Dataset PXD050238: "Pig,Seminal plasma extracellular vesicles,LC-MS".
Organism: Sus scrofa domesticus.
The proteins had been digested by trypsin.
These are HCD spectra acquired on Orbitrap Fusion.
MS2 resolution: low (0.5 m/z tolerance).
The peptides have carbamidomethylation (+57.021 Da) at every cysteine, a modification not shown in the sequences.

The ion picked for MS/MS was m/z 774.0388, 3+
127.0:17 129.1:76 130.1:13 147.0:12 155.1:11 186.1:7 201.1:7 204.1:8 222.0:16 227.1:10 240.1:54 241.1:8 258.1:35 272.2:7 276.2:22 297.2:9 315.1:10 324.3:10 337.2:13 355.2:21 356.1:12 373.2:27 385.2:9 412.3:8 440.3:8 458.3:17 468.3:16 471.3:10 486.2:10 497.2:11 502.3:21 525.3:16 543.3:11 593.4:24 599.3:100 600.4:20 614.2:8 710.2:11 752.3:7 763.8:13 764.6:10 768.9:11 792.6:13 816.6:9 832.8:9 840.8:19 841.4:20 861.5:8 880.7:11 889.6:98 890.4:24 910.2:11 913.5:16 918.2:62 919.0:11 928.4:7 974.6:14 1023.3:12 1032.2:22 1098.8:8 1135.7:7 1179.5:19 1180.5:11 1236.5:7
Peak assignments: y1 +K at 147.0 | y2 +E at 276.2 | y4 +PE at 502.3 | y5 +P at 599.3 | y8 +GQE at 913.5 | y14 2+ at 763.8 | y15 2+ +G at 792.6 | y16 2+ +P at 840.8 | y17 2+ +P at 889.6 | y18 2+ +G at 918.2 | y19 2+ +L at 974.6 | y20 2+ +D at 1032.2 | b2 +EK at 258.1 | b3 +D at 373.2 | b4 +L at 486.2 | b5 +G at 543.3 | b5 2+ at 272.2 | b11 at 1135.7 | b17 2+ at 861.5 | b18 2+ +P at 910.2 | y1-H2O at 129.1 | b2-H2O at 240.1 | b3-H2O at 355.2 | b4-H2O at 468.3 | b5-H2O at 525.3 | a4 at 458.3 | y11 2+ or y17 3+ at 593.4 | y5 13C at 600.4
Putative IDs:
1. EKDLGPPGPEDSGKGQEPPEEK	0.99
Molecular formula: C98H154N26O39; Monoisotopic mass: 2319.0866 Da; Error: +3.4 ppm; Bond coverage: 13 of 21; Precursor neutral mass: 2319.095 Da; Stretches of unproven order: E1-K2, P9-D11, S12-K14, G15-E17, P19-E20